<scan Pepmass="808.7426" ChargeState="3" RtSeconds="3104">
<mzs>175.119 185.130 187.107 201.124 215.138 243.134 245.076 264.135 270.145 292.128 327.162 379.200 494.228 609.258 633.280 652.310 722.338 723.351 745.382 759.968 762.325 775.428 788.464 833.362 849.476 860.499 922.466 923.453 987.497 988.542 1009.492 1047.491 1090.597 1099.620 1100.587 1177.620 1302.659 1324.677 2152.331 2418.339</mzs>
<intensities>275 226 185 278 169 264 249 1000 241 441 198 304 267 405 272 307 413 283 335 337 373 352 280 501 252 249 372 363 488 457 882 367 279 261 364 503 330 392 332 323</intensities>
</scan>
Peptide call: DKVSSIDLEIDSLSSLLDDMTK
Est. probability: 90%
Other contenders: none found
Modified residues: none; Error: +2.9 ppm; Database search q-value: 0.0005; Order taken from the database: D1-D7, L8-E9, D11-S12, S15-L16, M20-K22
Identified fragments: y3 379.200 | y4 494.228 | y5 609.258 | y6 722.338 | y8 922.466 | y9 1009.492 | b7 745.382 | b9 987.497 | b10 1100.587 | b12 1302.659

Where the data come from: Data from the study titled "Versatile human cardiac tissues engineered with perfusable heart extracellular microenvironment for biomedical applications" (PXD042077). Taxonomy: Sus scrofa domesticus. Experimental condition: material: decellularized heart extracellular matrix hydrogel. Digest: trypsin. The spectra come from Q Exactive HF, and fragmentation was by HCD.